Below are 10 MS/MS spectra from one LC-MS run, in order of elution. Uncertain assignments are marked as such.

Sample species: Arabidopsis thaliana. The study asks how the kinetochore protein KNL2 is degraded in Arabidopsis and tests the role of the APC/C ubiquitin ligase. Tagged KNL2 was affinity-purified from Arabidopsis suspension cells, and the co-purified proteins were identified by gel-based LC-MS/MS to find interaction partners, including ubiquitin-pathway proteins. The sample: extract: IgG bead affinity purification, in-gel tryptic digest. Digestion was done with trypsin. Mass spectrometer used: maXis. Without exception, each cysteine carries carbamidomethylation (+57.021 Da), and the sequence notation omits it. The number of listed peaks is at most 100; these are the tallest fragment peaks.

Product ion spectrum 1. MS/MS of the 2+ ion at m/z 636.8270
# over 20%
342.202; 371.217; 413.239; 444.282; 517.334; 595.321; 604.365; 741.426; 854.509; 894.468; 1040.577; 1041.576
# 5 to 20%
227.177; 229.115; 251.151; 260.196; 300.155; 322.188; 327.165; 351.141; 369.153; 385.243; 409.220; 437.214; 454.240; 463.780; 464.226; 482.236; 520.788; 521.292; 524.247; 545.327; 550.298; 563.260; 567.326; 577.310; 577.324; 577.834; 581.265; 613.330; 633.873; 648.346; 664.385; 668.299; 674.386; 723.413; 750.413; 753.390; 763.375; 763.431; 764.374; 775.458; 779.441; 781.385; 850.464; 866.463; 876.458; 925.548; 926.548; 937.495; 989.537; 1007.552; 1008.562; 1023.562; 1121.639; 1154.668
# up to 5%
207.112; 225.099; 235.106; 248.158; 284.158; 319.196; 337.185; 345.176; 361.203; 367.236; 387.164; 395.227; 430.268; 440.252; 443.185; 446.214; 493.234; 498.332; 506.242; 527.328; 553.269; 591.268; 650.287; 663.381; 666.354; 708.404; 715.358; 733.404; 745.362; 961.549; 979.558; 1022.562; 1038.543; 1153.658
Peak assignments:
248.158 → y2 +TK
444.282 → y4 +PV
545.327 → y5 +T
763.431 → y7 +AF
850.464 → y8 +S
937.495 → y9 +S
1038.543 → y10 +T
235.106 → b2 +SF
674.386 → y6-H2O
207.112 → a2
Putative IDs:
1. SFTSSAFTPVTK	90%

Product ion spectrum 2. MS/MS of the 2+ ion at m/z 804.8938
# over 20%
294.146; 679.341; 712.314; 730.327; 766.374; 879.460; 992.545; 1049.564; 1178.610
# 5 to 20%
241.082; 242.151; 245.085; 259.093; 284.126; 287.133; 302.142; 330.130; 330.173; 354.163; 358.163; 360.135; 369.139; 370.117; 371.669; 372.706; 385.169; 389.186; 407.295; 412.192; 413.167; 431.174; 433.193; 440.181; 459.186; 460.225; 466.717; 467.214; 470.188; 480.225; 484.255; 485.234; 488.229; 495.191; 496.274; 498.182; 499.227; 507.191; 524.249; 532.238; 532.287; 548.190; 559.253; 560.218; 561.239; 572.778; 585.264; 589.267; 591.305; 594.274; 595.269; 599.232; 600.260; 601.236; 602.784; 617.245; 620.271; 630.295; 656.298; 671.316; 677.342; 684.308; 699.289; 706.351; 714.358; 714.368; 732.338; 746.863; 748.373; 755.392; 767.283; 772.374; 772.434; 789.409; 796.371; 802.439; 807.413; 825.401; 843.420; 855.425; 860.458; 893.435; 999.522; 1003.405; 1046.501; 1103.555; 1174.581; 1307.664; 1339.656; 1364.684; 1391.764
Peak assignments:
679.341 → y6
766.374 → y7 +S
879.460 → y8 +I
992.545 → y9 +L
1049.564 → y10 +G
1178.610 → y11 +E
1307.664 → y12 +E
431.174 → b4
560.218 → b5 +E
617.245 → b6 +G
730.327 → b7 +L
843.420 → b8 +I
748.373 → y7-H2O
284.126 → b3-H2O
413.167 → b4-H2O
599.232 → b6-H2O
712.314 → b7-H2O
825.401 → b8-H2O
796.371 → parent-NH3++
241.082 → internal EE-H2O
259.093 → internal EE
330.130 → internal AEE
Putative IDs:
1. ETAEEGLISSSQMVK	99%

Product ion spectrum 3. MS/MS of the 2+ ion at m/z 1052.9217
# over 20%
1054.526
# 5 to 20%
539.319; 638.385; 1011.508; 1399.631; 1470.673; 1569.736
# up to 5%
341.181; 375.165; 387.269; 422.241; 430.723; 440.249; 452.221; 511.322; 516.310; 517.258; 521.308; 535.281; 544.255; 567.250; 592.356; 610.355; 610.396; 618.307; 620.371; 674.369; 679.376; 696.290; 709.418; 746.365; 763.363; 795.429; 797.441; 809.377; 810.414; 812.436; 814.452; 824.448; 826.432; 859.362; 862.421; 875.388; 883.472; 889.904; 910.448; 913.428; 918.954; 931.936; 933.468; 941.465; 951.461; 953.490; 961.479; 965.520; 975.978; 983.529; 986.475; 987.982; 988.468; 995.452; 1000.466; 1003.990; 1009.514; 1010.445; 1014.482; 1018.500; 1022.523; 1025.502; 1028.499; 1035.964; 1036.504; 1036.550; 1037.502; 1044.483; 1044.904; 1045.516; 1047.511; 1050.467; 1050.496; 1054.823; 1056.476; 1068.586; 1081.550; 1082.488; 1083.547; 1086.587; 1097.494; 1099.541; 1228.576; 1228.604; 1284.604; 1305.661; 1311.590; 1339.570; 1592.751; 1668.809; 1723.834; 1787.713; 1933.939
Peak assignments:
452.221 → y3 +YNR
567.250 → y4 +D
696.290 → y5 +E
809.377 → y6 +L
995.452 → y7 +W
1082.488 → y8 +S
1787.713 → y14
Putative IDs:
1. WMSACEEESWLEDYNR	90%

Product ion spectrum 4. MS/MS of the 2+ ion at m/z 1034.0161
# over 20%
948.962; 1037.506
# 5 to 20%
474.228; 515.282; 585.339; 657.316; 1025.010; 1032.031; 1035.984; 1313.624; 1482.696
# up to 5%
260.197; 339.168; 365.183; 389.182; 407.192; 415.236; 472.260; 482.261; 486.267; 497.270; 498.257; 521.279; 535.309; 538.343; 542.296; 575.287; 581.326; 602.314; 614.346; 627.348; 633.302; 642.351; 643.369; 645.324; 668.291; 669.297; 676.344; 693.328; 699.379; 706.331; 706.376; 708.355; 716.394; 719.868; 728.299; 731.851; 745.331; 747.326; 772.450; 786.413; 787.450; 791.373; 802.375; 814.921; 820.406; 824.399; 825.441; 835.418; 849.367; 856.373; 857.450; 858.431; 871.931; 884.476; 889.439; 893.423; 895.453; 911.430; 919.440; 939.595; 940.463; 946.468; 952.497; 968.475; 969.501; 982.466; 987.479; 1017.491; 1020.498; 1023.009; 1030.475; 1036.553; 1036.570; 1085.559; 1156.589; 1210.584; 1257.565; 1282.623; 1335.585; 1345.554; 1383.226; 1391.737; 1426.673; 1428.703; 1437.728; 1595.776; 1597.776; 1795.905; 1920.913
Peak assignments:
260.197 → y2 +LK
824.399 → y7
911.430 → y8 +S
982.466 → y9 +A
1210.584 → y11 +DL
1482.696 → y15
1595.776 → y16 +L
871.931 → y17++ +F
948.962 → y19++ +PG
472.260 → b5
585.339 → b6 +L
699.379 → b8 +GG
786.413 → b9 +S
857.450 → b10 +A
1085.559 → b12 +DL
1156.589 → b13 +A
1920.913 → b20
893.423 → y8-H2O
1025.010 → parent-H2O++
415.236 → internal PGFL
Putative IDs:
1. AVPGFLGGSADLASSNMTMLK	99%

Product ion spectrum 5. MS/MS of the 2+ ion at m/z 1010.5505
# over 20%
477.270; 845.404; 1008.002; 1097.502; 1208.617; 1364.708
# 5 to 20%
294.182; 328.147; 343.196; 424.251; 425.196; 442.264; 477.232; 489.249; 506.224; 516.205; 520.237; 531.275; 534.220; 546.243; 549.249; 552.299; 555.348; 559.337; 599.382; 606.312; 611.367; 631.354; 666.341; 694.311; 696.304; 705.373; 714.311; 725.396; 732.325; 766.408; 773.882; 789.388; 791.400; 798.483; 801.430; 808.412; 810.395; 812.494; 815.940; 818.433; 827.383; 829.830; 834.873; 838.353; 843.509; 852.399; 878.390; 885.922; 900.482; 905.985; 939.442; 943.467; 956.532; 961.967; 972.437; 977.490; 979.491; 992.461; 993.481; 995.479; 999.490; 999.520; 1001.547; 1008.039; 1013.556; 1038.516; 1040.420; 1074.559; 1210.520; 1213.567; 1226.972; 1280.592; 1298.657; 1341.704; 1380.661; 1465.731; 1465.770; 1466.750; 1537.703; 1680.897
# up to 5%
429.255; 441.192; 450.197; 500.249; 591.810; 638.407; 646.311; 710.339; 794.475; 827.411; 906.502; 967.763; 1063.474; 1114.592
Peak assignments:
477.232 → y4
852.399 → y7 +EVF
939.442 → y8 +S
1038.516 → y9 +V
1208.617 → y11 +GL
1364.708 → y13 +GV
1465.770 → y14 +T
442.264 → b4
555.348 → b5 +I
812.494 → b8 +TGV
424.251 → b4-H2O
794.475 → b8-H2O
1001.547 → parent-H2O++
Putative IDs:
1. VLQTITGVGLVSEVFNESK	90%

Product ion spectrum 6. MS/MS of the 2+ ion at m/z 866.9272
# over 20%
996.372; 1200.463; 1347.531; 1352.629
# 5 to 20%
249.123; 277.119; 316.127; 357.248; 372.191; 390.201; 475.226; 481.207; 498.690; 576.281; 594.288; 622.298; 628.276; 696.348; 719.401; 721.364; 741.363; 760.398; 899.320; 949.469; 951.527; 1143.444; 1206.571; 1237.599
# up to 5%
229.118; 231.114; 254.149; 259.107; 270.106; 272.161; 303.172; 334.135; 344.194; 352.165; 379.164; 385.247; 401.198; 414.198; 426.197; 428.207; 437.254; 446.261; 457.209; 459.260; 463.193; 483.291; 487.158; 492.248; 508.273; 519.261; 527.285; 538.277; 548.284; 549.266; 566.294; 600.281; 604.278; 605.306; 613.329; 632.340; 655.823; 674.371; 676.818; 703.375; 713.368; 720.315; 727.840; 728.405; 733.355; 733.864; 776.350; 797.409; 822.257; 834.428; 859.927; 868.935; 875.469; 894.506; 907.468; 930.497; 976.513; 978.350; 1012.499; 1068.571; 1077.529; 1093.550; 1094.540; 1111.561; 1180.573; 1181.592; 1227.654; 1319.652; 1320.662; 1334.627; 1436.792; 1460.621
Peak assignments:
303.172 → y3 +AGR
475.226 → y5 +GD
622.298 → y6 +F
721.364 → y7 +V
949.469 → y9 +DL
1077.529 → y10 +Q
1206.571 → y11 +E
1319.652 → y12 +L
229.118 → b2 +DL
414.198 → b4 +GQ
527.285 → b5 +L
1012.499 → b9
1111.561 → b10 +V
457.209 → y5-H2O
604.278 → y6-H2O
1093.550 → b10-H2O
1094.540 → b10-NH3
1320.662 → y12 13C
Putative IDs:
1. DLGQLEQDLVFGDAGR	90%

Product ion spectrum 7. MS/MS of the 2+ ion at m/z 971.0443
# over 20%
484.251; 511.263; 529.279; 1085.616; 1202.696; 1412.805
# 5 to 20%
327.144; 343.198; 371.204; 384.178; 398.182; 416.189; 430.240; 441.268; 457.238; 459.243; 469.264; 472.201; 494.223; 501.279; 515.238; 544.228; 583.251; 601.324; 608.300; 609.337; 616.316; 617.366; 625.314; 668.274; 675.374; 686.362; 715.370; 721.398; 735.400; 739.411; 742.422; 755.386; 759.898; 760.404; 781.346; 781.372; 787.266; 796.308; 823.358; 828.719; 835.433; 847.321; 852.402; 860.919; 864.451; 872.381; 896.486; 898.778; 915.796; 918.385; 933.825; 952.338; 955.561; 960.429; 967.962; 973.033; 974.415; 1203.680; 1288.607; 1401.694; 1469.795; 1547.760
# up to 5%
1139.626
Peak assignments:
617.366 → y6
1202.696 → y11
1412.805 → y13 +PL
742.422 → y14++ +A
529.279 → b5
739.411 → b7 +PL
327.144 → b3-H2O
511.263 → b5-H2O
721.398 → b7-H2O
501.279 → a5
343.198 → internal SALA
Putative IDs:
1. WSALAPLPFELVISAAQK	60%

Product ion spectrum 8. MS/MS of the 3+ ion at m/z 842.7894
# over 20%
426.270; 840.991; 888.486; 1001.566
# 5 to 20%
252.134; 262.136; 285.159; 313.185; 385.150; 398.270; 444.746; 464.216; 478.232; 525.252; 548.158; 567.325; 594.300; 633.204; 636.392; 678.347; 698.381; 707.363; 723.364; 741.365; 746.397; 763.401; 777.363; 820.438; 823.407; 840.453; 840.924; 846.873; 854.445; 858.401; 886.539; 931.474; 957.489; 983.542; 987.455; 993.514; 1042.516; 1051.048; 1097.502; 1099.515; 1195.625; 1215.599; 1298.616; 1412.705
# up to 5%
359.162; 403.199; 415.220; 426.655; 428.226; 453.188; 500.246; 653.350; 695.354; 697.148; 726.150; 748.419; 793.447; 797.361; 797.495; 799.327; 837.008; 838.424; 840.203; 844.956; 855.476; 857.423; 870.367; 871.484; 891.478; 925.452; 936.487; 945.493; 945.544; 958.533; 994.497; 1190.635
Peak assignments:
478.232 → y4
678.347 → y6 +SI
888.486 → y8 +PI
444.746 → y8++
1001.566 → y9 +L
945.493 → y17++
1051.048 → y19++ +PN
313.185 → b3 +VVN
426.270 → b4 +I
1412.705 → b13
936.487 → y17-H2O++
993.514 → y18-H2O++
707.363 → b7-NH3
Putative IDs:
1. VVNIPNSMTVLDELLPISIEMAK	90%

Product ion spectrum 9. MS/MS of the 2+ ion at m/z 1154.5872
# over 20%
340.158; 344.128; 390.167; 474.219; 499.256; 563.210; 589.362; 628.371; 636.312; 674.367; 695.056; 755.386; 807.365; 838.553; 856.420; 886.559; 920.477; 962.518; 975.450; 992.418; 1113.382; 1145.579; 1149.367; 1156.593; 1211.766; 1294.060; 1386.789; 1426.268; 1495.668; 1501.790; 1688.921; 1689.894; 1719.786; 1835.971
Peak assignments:
589.362 → y5
886.559 → y8 +ALL
1386.789 → y13
1501.790 → y14 +D
474.219 → b5
807.365 → b7 +FW
628.371 → y12-NH3++
1145.579 → parent-H2O++
Putative IDs:
1. DSTGIFWDNDSLAALLSLELK	90%

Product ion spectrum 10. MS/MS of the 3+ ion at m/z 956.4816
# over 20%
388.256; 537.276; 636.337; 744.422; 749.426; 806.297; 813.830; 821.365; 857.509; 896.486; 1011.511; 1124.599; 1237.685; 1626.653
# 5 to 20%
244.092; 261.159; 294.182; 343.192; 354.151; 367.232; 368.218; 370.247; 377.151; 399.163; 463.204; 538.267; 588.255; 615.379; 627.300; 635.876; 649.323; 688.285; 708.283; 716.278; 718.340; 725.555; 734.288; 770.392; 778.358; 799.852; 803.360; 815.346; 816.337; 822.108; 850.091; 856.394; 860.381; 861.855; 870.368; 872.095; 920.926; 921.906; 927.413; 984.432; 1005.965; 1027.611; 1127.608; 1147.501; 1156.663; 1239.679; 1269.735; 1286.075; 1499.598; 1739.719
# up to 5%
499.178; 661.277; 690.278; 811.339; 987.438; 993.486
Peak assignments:
388.256 → y3 +QLK
615.379 → y5 +NI
744.422 → y6 +E
857.509 → y7 +I
1027.611 → y9 +AV
1156.663 → y10 +E
1269.735 → y11 +I
649.323 → b6
778.358 → b7 +E
Putative IDs:
1. GVLDYTEFNDVDMVIEAVIENIQLK	90%